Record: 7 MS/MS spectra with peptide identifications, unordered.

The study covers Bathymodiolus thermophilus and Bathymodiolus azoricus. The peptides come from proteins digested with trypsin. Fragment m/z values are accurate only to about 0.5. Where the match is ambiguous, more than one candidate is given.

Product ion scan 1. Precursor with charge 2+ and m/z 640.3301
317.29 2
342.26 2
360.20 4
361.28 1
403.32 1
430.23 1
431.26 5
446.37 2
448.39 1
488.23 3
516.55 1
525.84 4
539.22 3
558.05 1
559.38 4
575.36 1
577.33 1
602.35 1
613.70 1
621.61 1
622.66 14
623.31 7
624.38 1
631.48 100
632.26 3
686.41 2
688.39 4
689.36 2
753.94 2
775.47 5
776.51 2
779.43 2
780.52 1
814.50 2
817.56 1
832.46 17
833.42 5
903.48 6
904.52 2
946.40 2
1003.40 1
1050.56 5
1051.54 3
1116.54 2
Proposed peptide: QTFAGSELEGLK
Posterior probability: 99%
Peak labels:
317.29 2 y3+
342.26 2 unknown
360.20 4 b3-NH3+
361.28 1 b3-NH3+ 13C
403.32 1 unknown
430.23 1 unknown
431.26 5 b4-NH3+
446.37 2 y4+
448.39 1 unknown
488.23 3 b5-NH3+
516.55 1 unknown
525.84 4 y10++
539.22 3 unknown
558.05 1 unknown
559.38 4 y5+
575.36 1 unknown
577.33 1 unknown
602.35 1 unknown
613.70 1 unknown
621.61 1 unknown
622.66 14 unknown
623.31 7 unknown
624.38 1 unknown
631.48 100 precursor-H2O++
632.26 3 unknown
686.41 2 unknown
688.39 4 y6+
689.36 2 y6+ 13C
753.94 2 unknown
775.47 5 y7+
776.51 2 y7+ 13C
779.43 2 unknown
780.52 1 unknown
814.50 2 unknown
817.56 1 unknown
832.46 17 y8+
833.42 5 y8+ 13C
903.48 6 y9+
904.52 2 y9+ 13C
946.40 2 unknown
1003.40 1 unknown
1050.56 5 y10+
1051.54 3 y10+ 13C
1116.54 2 unknown

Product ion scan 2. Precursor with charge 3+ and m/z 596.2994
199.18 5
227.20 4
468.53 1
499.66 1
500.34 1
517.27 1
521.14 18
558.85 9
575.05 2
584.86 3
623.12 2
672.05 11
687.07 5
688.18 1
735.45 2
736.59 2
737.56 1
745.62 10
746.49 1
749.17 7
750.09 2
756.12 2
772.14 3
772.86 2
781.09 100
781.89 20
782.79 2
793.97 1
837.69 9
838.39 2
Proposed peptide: LLAM[+15.9949]FNFPFKDKENG
Posterior probability: 90%
Peak labels:
199.18 5 a2+
227.20 4 b2+
468.53 1 unknown
499.66 1 unknown
500.34 1 unknown
517.27 1 unknown
521.14 18 y13+++
558.85 9 y14+++
575.05 2 unknown
584.86 3 unknown
623.12 2 unknown
672.05 11 y11++
687.07 5 unknown
688.18 1 unknown
735.45 2 unknown
736.59 2 unknown
737.56 1 unknown
745.62 10 y12++
746.49 1 unknown
749.17 7 unknown
750.09 2 unknown
756.12 2 unknown
772.14 3 unknown
772.86 2 unknown
781.09 100 y13++
781.89 20 unknown
782.79 2 unknown
793.97 1 unknown
837.69 9 y14++
838.39 2 unknown

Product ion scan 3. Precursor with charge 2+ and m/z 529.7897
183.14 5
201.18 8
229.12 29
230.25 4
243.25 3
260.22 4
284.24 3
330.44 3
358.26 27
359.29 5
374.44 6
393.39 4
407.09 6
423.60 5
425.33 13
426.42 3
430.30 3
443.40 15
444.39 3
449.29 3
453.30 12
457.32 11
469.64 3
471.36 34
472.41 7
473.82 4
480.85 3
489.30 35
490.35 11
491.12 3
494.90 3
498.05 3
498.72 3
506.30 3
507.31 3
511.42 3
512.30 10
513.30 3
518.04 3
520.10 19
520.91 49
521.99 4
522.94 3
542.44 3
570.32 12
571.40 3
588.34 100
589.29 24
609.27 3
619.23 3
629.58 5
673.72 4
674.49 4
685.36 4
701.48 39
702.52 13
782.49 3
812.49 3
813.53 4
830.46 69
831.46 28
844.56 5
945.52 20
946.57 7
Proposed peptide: IDEIVDNLK
Posterior probability: 99%
Peak labels:
183.14 5 unknown
201.18 8 a2+
229.12 29 b2+
230.25 4 unknown
243.25 3 y2-NH3+
260.22 4 y2+
284.24 3 unknown
330.44 3 unknown
358.26 27 b3+
359.29 5 b3+ 13C
374.44 6 unknown
393.39 4 unknown
407.09 6 unknown
423.60 5 unknown
425.33 13 unknown
426.42 3 unknown
430.30 3 unknown
443.40 15 unknown
444.39 3 unknown
449.29 3 unknown
453.30 12 b4-H2O+
457.32 11 unknown
469.64 3 unknown
471.36 34 b4+
472.41 7 b4+ 13C
473.82 4 unknown
480.85 3 unknown
489.30 35 y4+
490.35 11 y4+ 13C
491.12 3 unknown
494.90 3 unknown
498.05 3 unknown
498.72 3 unknown
506.30 3 unknown
507.31 3 unknown
511.42 3 unknown
512.30 10 unknown
513.30 3 unknown
518.04 3 unknown
520.10 19 unknown
520.91 49 precursor-H2O++
521.99 4 unknown
522.94 3 unknown
542.44 3 unknown
570.32 12 b5+
571.40 3 unknown
588.34 100 y5+
589.29 24 y5+ 13C
609.27 3 unknown
619.23 3 unknown
629.58 5 unknown
673.72 4 unknown
674.49 4 unknown
685.36 4 b6+
701.48 39 y6+
702.52 13 y6+ 13C
782.49 3 b7-NH3+
812.49 3 y7-H2O+
813.53 4 y7-NH3+
830.46 69 y7+
831.46 28 y7+ 13C
844.56 5 unknown
945.52 20 y8+
946.57 7 y8+ 13C

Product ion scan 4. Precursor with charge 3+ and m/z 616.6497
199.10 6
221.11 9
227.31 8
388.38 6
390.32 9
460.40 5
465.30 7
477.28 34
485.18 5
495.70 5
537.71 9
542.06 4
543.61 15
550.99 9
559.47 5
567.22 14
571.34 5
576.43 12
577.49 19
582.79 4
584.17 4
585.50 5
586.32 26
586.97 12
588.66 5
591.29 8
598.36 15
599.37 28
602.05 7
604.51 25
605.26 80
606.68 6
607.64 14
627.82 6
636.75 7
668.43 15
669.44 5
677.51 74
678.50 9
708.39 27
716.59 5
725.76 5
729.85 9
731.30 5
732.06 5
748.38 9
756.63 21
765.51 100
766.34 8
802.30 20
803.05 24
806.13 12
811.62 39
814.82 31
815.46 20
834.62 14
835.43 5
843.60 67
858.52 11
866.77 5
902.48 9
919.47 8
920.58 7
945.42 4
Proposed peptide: IITATATDAAGNATVSENK
Posterior probability: 99%
Peak labels:
199.10 6 unknown
221.11 9 unknown
227.31 8 b2+
388.38 6 unknown
390.32 9 y3+
460.40 5 unknown
465.30 7 unknown
477.28 34 y4+
485.18 5 unknown
495.70 5 unknown
537.71 9 unknown
542.06 4 unknown
543.61 15 unknown
550.99 9 b12++
559.47 5 y5-NH3+
567.22 14 unknown
571.34 5 b6+
576.43 12 y5+
577.49 19 b13-H2O++
582.79 4 unknown
584.17 4 unknown
585.50 5 unknown
586.32 26 b13++
586.97 12 unknown
588.66 5 unknown
591.29 8 unknown
598.36 15 unknown
599.37 28 unknown
602.05 7 unknown
604.51 25 unknown
605.26 80 unknown
606.68 6 unknown
607.64 14 unknown
627.82 6 unknown
636.75 7 unknown
668.43 15 unknown
669.44 5 unknown
677.51 74 y6+
678.50 9 y6+ 13C
708.39 27 unknown
716.59 5 unknown
725.76 5 unknown
729.85 9 b16++
731.30 5 unknown
732.06 5 unknown
748.38 9 y7+
756.63 21 unknown
765.51 100 unknown
766.34 8 unknown
802.30 20 unknown
803.05 24 unknown
806.13 12 unknown
811.62 39 y17++
814.82 31 unknown
815.46 20 unknown
834.62 14 unknown
835.43 5 unknown
843.60 67 unknown
858.52 11 b9+
866.77 5 unknown
902.48 9 y9-NH3+
919.47 8 y9+
920.58 7 unknown
945.42 4 unknown

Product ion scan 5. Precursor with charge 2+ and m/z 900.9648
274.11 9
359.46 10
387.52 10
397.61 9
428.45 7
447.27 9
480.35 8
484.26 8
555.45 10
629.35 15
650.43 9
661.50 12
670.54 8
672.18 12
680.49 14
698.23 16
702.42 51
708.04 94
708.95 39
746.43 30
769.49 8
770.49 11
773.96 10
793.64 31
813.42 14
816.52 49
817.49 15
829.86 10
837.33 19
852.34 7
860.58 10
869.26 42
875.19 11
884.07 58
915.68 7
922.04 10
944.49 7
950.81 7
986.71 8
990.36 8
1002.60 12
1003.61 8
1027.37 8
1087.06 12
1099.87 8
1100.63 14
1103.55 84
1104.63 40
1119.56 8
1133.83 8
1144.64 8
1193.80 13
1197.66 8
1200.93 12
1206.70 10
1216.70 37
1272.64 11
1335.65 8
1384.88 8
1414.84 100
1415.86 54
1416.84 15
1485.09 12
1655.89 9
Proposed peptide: DTGLPTITSVNPSEIEK
Posterior probability: 99%
Peak labels:
274.11 9 b3+
359.46 10 unknown
387.52 10 unknown
397.61 9 unknown
428.45 7 unknown
447.27 9 unknown
480.35 8 unknown
484.26 8 b5+
555.45 10 unknown
629.35 15 unknown
650.43 9 y12-H2O++
661.50 12 unknown
670.54 8 a7+
672.18 12 unknown
680.49 14 b7-H2O+
698.23 16 b7+
702.42 51 y6+
708.04 94 y13++
708.95 39 unknown
746.43 30 unknown
769.49 8 unknown
770.49 11 unknown
773.96 10 unknown
793.64 31 unknown
813.42 14 unknown
816.52 49 y7+
817.49 15 y7+ 13C
829.86 10 unknown
837.33 19 unknown
852.34 7 unknown
860.58 10 unknown
869.26 42 unknown
875.19 11 unknown
884.07 58 unknown
915.68 7 y8+
922.04 10 unknown
944.49 7 unknown
950.81 7 unknown
986.71 8 unknown
990.36 8 unknown
1002.60 12 y9+
1003.61 8 y9+ 13C
1027.37 8 unknown
1087.06 12 unknown
1099.87 8 unknown
1100.63 14 unknown
1103.55 84 y10+
1104.63 40 y10+ 13C
1119.56 8 unknown
1133.83 8 unknown
1144.64 8 unknown
1193.80 13 unknown
1197.66 8 unknown
1200.93 12 unknown
1206.70 10 unknown
1216.70 37 y11+
1272.64 11 unknown
1335.65 8 unknown
1384.88 8 unknown
1414.84 100 y13+
1415.86 54 y13+ 13C
1416.84 15 unknown
1485.09 12 unknown
1655.89 9 unknown

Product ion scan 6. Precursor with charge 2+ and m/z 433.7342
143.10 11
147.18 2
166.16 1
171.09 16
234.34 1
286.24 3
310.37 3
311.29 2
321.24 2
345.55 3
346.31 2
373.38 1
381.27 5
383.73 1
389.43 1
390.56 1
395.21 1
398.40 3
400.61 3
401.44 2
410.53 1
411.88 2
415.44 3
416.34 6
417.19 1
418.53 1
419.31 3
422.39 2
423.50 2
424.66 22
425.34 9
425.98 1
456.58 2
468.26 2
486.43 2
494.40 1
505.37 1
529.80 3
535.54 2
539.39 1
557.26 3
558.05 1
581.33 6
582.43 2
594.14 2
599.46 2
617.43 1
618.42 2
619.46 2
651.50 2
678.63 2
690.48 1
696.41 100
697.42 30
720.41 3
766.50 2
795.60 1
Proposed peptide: AVDSLAYK
Posterior probability: 99%
Peak labels:
143.10 11 a2+
147.18 2 unknown
166.16 1 unknown
171.09 16 b2+
234.34 1 unknown
286.24 3 b3+
310.37 3 y2+
311.29 2 unknown
321.24 2 unknown
345.55 3 unknown
346.31 2 unknown
373.38 1 unknown
381.27 5 y3+
383.73 1 unknown
389.43 1 unknown
390.56 1 unknown
395.21 1 unknown
398.40 3 y7++
400.61 3 unknown
401.44 2 unknown
410.53 1 unknown
411.88 2 unknown
415.44 3 unknown
416.34 6 unknown
417.19 1 unknown
418.53 1 unknown
419.31 3 unknown
422.39 2 unknown
423.50 2 unknown
424.66 22 precursor-H2O++
425.34 9 unknown
425.98 1 unknown
456.58 2 unknown
468.26 2 unknown
486.43 2 b5+
494.40 1 unknown
505.37 1 unknown
529.80 3 unknown
535.54 2 unknown
539.39 1 unknown
557.26 3 b6+
558.05 1 unknown
581.33 6 y5+
582.43 2 y5+ 13C
594.14 2 unknown
599.46 2 unknown
617.43 1 unknown
618.42 2 unknown
619.46 2 unknown
651.50 2 unknown
678.63 2 unknown
690.48 1 unknown
696.41 100 y6+
697.42 30 y6+ 13C
720.41 3 b7+
766.50 2 unknown
795.60 1 unknown

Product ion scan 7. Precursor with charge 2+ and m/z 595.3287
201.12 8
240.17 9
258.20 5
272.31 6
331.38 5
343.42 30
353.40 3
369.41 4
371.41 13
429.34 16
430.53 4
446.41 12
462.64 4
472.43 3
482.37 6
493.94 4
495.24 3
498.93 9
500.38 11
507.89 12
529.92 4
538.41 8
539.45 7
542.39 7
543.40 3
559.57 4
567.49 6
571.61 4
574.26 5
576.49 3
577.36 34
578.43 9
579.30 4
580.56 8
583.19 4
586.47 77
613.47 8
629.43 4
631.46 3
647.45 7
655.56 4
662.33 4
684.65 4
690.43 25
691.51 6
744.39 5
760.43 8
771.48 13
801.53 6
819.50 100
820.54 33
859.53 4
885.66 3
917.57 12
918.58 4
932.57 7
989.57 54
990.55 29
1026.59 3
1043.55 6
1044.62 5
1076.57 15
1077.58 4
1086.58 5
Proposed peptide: LSGIELMDALK
Posterior probability: 99%
Peak labels:
201.12 8 b2+
240.17 9 b3-H2O+
258.20 5 b3+
272.31 6 unknown
331.38 5 y3+
343.42 30 unknown
353.40 3 b4-H2O+
369.41 4 unknown
371.41 13 b4+
429.34 16 y4-NH3+
430.53 4 y4-NH3+ 13C
446.41 12 y4+
462.64 4 unknown
472.43 3 unknown
482.37 6 b5-H2O+
493.94 4 unknown
495.24 3 unknown
498.93 9 unknown
500.38 11 b5+
507.89 12 unknown
529.92 4 unknown
538.41 8 unknown
539.45 7 unknown
542.39 7 unknown
543.40 3 unknown
559.57 4 unknown
567.49 6 unknown
571.61 4 unknown
574.26 5 unknown
576.49 3 unknown
577.36 34 y5+
578.43 9 y5+ 13C
579.30 4 unknown
580.56 8 unknown
583.19 4 unknown
586.47 77 precursor-H2O++
613.47 8 b6+
629.43 4 unknown
631.46 3 unknown
647.45 7 unknown
655.56 4 unknown
662.33 4 unknown
684.65 4 unknown
690.43 25 y6+
691.51 6 y6+ 13C
744.39 5 b7+
760.43 8 unknown
771.48 13 unknown
801.53 6 y7-H2O+
819.50 100 y7+
820.54 33 y7+ 13C
859.53 4 b8+
885.66 3 unknown
917.57 12 unknown
918.58 4 unknown
932.57 7 y8+
989.57 54 y9+
990.55 29 y9+ 13C
1026.59 3 unknown
1043.55 6 b10+
1044.62 5 b10+ 13C
1076.57 15 y10+
1077.58 4 y10+ 13C
1086.58 5 unknown